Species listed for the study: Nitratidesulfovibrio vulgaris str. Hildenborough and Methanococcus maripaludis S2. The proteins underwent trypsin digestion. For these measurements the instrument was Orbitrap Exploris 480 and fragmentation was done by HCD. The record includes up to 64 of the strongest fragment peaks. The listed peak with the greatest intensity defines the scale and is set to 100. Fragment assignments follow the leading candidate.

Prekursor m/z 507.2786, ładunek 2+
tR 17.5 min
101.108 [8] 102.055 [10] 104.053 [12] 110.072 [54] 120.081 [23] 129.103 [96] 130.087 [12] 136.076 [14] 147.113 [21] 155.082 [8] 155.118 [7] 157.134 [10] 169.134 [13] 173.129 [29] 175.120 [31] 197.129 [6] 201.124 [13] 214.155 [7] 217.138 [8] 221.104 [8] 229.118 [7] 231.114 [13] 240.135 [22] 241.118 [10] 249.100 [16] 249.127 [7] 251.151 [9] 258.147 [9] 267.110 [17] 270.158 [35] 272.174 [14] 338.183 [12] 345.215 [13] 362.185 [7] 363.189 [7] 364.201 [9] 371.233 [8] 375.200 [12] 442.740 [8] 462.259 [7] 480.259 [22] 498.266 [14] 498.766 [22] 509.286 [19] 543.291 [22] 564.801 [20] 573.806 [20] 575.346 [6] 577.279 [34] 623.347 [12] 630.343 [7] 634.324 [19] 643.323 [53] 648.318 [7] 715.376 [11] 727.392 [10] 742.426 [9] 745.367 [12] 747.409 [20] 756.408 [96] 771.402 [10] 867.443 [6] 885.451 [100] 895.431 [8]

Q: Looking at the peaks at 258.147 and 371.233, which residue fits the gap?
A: The spacing comes out at 113.086. That corresponds to leucine or isoleucine (L/I), residue mass 113.084.

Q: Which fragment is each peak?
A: 175.120 y1 +R; 480.259 y4 +SFA; 643.323 y5 +Y; 756.408 y6 +L; 885.451 y7 +E; 258.147 b2 +KE; 371.233 b3 +L; 867.443 y7-H2O; 240.135 b2-H2O; 241.118 b2-NH3; 101.108 a1; 498.766 precursor-NH3++; 102.055 immonium E; 120.081 immonium F; 136.076 immonium Y

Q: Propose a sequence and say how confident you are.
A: KELYSFAR (0.99)
Likely co-fragmented peptide: SIHLSLHIHKNPAAMAER, charge 4, m/z 507.03; its peaks: 201.124 b2; 338.183 b3; 375.200 y3; 577.279 y5; 648.318 y6; 745.367 y7